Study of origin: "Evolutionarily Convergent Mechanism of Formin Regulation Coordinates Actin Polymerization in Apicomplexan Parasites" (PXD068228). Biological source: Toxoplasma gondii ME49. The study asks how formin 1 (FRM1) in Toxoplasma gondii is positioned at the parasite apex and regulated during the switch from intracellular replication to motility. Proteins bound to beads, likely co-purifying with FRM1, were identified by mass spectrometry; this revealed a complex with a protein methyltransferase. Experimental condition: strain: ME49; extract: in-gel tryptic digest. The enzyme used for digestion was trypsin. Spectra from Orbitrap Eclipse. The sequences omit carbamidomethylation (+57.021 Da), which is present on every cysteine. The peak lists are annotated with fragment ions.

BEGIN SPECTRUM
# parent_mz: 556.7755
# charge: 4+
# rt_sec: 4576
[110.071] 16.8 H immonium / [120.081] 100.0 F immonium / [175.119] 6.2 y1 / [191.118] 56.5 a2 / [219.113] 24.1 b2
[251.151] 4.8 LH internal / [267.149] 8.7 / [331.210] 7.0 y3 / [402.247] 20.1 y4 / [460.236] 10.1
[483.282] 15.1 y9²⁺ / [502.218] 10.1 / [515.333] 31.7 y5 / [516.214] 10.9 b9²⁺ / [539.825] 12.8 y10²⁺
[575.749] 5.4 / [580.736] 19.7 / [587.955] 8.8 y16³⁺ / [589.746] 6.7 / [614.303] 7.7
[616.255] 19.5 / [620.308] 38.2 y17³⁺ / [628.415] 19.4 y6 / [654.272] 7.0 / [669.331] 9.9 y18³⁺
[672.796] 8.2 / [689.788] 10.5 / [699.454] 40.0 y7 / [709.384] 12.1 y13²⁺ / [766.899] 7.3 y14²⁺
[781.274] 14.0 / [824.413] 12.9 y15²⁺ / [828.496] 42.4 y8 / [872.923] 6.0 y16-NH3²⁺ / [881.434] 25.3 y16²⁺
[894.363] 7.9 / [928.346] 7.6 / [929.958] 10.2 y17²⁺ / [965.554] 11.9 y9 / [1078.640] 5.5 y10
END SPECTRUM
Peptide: AFFPNDDHSDLHEAILAGVR (high, 99%)
PTMs: none; Elemental formula: C99H146N28O31; Precursor mass error: +0.9 ppm; Backbone bonds with an ion: 16 of 19; Protein match: Arginine decarboxylase (TGME49_280700, A0A125YK43); Precursor neutral mass: 2223.073 Da